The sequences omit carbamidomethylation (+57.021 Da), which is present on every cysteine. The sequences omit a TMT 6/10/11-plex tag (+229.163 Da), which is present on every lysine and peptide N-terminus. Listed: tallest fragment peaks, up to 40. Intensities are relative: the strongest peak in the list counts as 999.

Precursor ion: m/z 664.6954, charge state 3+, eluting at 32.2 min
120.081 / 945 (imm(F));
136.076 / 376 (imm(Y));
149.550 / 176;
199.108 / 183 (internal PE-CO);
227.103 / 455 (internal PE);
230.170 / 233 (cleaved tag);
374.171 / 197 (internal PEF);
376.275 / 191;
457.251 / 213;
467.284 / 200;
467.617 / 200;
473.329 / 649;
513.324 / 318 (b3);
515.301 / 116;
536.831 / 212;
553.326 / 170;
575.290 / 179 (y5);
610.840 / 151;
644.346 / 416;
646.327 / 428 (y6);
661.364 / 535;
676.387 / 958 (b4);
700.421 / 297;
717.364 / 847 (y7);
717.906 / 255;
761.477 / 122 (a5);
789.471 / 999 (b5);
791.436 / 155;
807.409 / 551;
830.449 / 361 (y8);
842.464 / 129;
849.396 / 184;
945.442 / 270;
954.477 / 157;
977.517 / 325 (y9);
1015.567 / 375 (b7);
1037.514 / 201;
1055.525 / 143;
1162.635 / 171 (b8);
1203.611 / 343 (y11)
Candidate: PSVYIPEFIAANQSAR
Assignment confidence: 0.99
Modified residues: only the fixed ones
Chemical formula: C88[13C]4H143N22[15N]O26
Monoisotopic mass: 1991.0679 Da
Mass error: -1.8 ppm
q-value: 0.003
Order not fixed by the main ion series: P1-V3, P6-E7, N12-R16

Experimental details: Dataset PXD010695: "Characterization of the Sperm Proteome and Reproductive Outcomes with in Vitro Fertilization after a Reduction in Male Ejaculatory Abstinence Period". The sample was prepared from Homo sapiens. Sample conditions: material: sperm from semen; clinical group: normal. Peptides were produced with trypsin as the protease. Fragment spectra were generated by HCD and measured on Orbitrap Fusion.